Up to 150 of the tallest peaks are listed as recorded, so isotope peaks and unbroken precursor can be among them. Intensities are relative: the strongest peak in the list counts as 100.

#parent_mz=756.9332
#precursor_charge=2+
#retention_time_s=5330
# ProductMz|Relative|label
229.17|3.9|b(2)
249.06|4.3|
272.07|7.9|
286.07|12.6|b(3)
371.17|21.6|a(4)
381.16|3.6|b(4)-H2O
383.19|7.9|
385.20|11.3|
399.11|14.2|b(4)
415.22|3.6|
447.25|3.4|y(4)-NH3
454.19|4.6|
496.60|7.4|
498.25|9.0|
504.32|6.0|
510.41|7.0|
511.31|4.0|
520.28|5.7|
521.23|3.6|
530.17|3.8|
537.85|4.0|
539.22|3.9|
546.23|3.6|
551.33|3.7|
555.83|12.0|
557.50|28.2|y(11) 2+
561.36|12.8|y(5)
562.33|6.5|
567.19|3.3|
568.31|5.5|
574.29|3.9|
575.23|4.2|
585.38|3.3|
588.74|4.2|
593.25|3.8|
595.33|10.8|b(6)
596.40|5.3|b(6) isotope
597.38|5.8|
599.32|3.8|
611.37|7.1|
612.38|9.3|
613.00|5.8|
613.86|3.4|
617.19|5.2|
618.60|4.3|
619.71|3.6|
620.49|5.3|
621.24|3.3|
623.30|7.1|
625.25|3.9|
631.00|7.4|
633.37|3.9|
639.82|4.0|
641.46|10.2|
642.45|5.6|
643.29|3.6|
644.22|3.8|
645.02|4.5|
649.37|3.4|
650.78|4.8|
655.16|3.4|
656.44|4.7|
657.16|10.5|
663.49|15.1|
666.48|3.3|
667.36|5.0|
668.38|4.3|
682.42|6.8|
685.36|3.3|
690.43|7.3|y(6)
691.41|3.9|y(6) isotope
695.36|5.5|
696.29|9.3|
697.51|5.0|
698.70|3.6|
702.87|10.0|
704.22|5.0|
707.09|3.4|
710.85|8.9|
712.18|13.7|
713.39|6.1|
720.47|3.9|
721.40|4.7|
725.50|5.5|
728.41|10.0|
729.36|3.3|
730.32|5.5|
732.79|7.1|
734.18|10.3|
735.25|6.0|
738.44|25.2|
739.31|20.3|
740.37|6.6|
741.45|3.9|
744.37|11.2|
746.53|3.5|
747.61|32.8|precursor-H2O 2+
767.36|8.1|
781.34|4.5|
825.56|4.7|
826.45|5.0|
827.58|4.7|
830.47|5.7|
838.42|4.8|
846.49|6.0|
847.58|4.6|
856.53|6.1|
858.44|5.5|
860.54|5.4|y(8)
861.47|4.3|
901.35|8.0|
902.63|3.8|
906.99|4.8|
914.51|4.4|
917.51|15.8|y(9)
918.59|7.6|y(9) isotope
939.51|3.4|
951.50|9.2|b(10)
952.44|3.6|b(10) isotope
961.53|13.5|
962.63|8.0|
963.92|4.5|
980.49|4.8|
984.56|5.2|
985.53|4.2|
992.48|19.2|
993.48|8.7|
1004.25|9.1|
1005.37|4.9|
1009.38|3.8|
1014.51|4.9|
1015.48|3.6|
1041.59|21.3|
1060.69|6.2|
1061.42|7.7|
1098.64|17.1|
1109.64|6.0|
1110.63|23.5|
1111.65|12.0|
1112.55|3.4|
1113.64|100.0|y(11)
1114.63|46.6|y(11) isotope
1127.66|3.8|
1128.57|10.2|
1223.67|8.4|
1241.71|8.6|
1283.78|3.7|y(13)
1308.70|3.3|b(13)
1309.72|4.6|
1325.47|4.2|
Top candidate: VEGLPVGLGEPIFGK at M+1 (90%)
Explained intensity: 30%; Bonds covered: 8 of 14; Measured neutral mass: 1511.852 Da (M+1 peak)

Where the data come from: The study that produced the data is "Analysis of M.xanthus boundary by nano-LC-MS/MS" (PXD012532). The sample is from Myxococcus xanthus DK 1622. Recorded for this sample: strain: DK1622; material: colony cells from interaction zone; medium: CTT agar (1.5%); pairing: wild type with wild type (non-boundary); genotype: wild type. The proteins were cleaved with trypsin. Mass spectrometer LTQ Orbitrap Velos, fragmentation CID. Expect fragment mass errors of up to 0.5 m/z.